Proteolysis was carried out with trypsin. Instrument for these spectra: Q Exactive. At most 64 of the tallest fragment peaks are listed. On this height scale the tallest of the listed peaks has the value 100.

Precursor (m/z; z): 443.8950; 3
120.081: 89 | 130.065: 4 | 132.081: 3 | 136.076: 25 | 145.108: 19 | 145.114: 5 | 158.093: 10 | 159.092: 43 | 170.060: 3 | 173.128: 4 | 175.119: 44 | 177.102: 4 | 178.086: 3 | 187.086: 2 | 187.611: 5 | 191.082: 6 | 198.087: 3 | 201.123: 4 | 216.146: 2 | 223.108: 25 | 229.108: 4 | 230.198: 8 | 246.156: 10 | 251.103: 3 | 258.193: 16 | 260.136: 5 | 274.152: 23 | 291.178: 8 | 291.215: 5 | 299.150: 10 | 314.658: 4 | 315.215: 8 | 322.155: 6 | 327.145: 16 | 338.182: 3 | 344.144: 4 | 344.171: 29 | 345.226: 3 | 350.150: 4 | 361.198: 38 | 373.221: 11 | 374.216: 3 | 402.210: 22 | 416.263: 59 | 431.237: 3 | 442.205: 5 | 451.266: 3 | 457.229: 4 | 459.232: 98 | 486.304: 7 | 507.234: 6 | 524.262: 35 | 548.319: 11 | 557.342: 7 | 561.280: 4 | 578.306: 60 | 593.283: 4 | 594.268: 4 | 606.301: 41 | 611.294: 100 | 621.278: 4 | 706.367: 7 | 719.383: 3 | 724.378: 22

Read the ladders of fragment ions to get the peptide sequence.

The precursor is at m/z 443.8950, its charge is 3+, and its neutral mass is 1328.663 Da.

The y ladder begins at 19.018 (water plus a proton) and is read from the C-terminus:
y1 175.119: +156.101 = R
y2 361.198: +186.079 = W
y3 524.262: +163.064 = Y
y4 611.294: +87.032 = S
y5 724.378: +113.084 = L/I
Subtracting the last y ion from MH+: 605.29 = residues left unassigned

b series, N-terminal residue first, counted from a proton (1.007):
b1 274.152: +273.145 = E with the terminal +144.10
b2 402.210: +128.058 = Q
b3 459.232: +57.022 = G
b4 606.301: +147.069 = F
b5 719.383: +113.082 = L/I

The spectrum is assigned to [iTRAQ4plex]-EQGFLSYWR, calculated mass 1328.664 Da. The ladders do not distinguish L from I.

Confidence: 99%
Assignments: y4 611.29, b3 459.23, immonium F 120.08, a4 578.31, y1 175.12, immonium W 159.09, b4 606.30, y2 361.20, y3 524.26, y2-NH3 344.17, SY-CO internal 223.11, immonium Y 136.08, b1 274.15, b2 402.21, y5 724.38, tag ion 145.11, y1-NH3 158.09, a1 246.16, y5-H2O 706.37, YW-CO internal 322.16, y3-NH3 507.23, b3-NH3 442.21, y4-H2O 593.28, y4-NH3 594.27, YW internal 350.15, LS internal 201.12, LS-CO internal 173.13, a2 374.22, SY internal 251.10, b5 719.38, a3 431.24